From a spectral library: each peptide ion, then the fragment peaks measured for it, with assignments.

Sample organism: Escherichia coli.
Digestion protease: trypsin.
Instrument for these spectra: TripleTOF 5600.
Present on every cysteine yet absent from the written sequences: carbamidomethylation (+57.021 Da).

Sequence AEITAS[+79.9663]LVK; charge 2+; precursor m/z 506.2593
147.1122	19	y1
152.0583	19	?
173.0881	57	?
201.0884	99	b2
215.1375	15	internal IT
280.0659	16	?
314.1694	27	b3
406.2101	19	?
415.2265	16	b4
457.2796	27	precursor-H3PO4 2+
497.2647	16	?
499.3141	27	y5-H3PO4
499.3374	38	?
567.3560	12	?
582.3560	12	?
597.2988	23	y5
600.3587	38	?
600.3781	46	y6-H3PO4
628.3905	11	?
698.3518	100	y6
713.4630	73	y7-H3PO4
767.4393	8	b8-H3PO4
793.4247	23	y7-H2O
811.4259	84	y7
811.4475	42	?
811.4706	15	?
842.5009	8	y8-H3PO4
865.4384	9	?
880.4254	9	?
922.4554	8	?
922.4684	16	y8-H2O
1565.8518	8	?
Confidence: very high

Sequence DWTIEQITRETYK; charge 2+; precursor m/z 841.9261
136.0655	23	?
217.0768	19	?
246.1080	25	?
258.1146	19	?
268.0935	23	?
274.1175	70	a2
284.1087	29	?
302.1135	42	b2
310.1687	41	?
385.1479	64	b3-H2O
403.1602	75	b3
411.2223	35	y3
498.2336	32	b4-H2O
522.2717	29	?
540.2758	29	y4
691.3776	29	y11 2+
696.3788	44	y5
759.3608	19	?
784.4131	35	y12 2+
784.8968	23	?
797.4196	29	y6
910.5007	41	y7
994.4621	26	?
1038.5171	30	?
1038.5607	41	y8
1038.5999	35	?
1039.5431	29	?
1040.5096	23	?
1167.6250	100	?
1244.6545	23	?
1262.6747	29	y10-H2O
1272.6143	29	b10
1280.6497	36	?
1280.7194	46	?
1364.7119	20	y11-NH3
1373.6864	59	b11
1382.7505	25	?
1545.7263	25	?
1584.7821	29	?
1664.8369	81	?
Confidence: very high

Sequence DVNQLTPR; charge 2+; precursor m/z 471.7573
136.0690	22	?
152.0546	47	?
187.1080	93	a2
215.1045	28	b2
243.1044	27	?
272.1748	67	y2
329.1720	40	?
347.1874	20	?
373.2034	27	?
373.2234	53	y3
457.2168	27	?
468.2777	29	?
486.2872	40	?
486.3041	73	y4
486.3239	40	?
525.2765	13	?
535.2539	13	?
553.2595	13	?
566.2892	13	?
570.2788	13	?
614.3442	37	?
614.3721	40	y5
618.2872	13	?
637.2711	13	?
671.3422	27	b6
711.3796	29	y6-NH3
728.3906	67	?
728.4127	100	y6
837.4547	13	?
838.4666	27	?
1169.6005	13	?
Confidence: very high